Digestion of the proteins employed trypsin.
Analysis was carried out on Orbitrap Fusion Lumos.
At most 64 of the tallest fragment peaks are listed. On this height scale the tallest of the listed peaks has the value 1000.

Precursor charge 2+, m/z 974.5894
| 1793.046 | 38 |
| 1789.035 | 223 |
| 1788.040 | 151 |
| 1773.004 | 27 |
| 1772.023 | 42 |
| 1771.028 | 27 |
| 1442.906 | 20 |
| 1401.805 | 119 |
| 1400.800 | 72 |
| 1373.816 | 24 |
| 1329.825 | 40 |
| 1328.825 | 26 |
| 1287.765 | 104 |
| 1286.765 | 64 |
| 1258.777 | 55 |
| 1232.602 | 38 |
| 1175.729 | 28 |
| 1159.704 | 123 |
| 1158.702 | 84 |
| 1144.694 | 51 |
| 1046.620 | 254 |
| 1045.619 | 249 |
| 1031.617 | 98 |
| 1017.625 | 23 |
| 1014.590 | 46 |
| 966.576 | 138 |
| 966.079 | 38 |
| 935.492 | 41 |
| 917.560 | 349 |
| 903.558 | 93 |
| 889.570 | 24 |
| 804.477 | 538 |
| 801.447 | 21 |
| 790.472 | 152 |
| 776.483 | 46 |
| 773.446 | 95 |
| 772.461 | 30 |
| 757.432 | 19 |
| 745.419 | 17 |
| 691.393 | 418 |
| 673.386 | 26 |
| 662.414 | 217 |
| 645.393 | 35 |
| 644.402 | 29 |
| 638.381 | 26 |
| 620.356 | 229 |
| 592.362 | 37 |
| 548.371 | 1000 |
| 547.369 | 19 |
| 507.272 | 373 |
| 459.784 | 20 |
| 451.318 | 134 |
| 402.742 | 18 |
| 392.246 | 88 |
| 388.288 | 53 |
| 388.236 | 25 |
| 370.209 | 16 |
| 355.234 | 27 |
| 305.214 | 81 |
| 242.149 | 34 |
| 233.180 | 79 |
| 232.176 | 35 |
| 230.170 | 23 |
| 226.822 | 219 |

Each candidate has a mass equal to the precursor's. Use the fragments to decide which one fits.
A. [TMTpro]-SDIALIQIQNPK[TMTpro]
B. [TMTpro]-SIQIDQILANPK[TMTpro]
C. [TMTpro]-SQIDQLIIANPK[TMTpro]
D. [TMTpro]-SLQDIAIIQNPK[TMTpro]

A. The b and y ions that match come to 18 for A, 6 for B, 6 for C and 10 for D.

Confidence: very strong
Peaks accounted for: 451.318 (y1); 548.371 (y2); 662.414 (y3); 790.472 (y4); 903.558 (y5); 1031.617 (y6); 1144.694 (y7); 1328.825 (y9); 392.246 (b1); 507.272 (b2); 620.356 (b3); 691.393 (b4); 804.477 (b5); 917.560 (b6); 1045.619 (b7); 1158.702 (b8); 1286.765 (b9); 1400.800 (b10); 644.402 (y3-H2O); 645.393 (y3-NH3); 772.461 (y4-H2O); 773.446 (y4-NH3); 1014.590 (y6-NH3); 673.386 (b4-H2O); 592.362 (a3); 776.483 (a5); 889.570 (a6); 1017.625 (a7); 966.079 (p-NH3++); 242.149 (internal IQ); 355.234 (internal LIQ); 370.209 (internal QIQ); 305.214 (cleaved tag); 1046.620 (b7 isotope); 1329.825 (y9 isotope); 1401.805 (b10 isotope)